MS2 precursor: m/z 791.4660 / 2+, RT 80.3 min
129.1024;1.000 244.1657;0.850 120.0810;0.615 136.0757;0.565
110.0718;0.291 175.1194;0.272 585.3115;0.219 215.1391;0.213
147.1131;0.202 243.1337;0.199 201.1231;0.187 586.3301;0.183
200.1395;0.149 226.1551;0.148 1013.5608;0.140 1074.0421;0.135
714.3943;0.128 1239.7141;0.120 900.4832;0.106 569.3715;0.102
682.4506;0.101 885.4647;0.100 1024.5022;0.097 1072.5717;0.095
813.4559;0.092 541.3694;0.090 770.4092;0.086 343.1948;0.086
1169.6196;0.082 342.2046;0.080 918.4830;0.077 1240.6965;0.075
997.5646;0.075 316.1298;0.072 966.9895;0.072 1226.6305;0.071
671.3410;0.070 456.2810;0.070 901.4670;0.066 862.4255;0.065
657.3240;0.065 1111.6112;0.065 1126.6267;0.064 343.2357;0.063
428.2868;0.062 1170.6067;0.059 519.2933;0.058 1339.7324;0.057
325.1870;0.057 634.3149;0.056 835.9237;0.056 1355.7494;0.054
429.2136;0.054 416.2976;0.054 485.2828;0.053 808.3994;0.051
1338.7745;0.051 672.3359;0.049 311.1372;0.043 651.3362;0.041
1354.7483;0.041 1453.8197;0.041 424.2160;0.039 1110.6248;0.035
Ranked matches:
1. KVDLIIWEIEVPK (confidence 99%)
Chemical formula: C76H124N16O20
Cleavages seen: 11 of 12
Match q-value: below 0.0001
Protein's organism: Mus musculus
Neutral mass: 1580.917 Da
Order not shown by the fragments: I9-E10
Assigned peaks: 129.1024 is y1-H2O | 244.1657 is y2 | 147.1131 is y1 | 226.1551 is y2-H2O | 1013.5608 is y8 | 714.3943 is y6 | 1239.7141 is b10 | 900.4832 is y7 | 569.3715 is b5 | 682.4506 is b6 | 541.3694 is a5 | 343.1948 is b3 | 342.2046 is internal DLI | 997.5646 is b8 | 456.2810 is b4 | 343.2357 is y3 | 428.2868 is a4 | 325.1870 is b3-H2O | 1355.7494 is y11 M+1 | 429.2136 is internal IWE | 1338.7745 is b11 | 1354.7483 is y11 | 1453.8197 is y12

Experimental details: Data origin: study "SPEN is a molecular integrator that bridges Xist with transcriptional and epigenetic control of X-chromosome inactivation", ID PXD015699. Sampled organism(s): Mus musculus. Sample conditions: material: nuclear extract; extract: GFP-trap immunoprecipitate. Proteins were cut into peptides with trypsin. MS2 spectra: HCD, acquired on Q Exactive HF-X.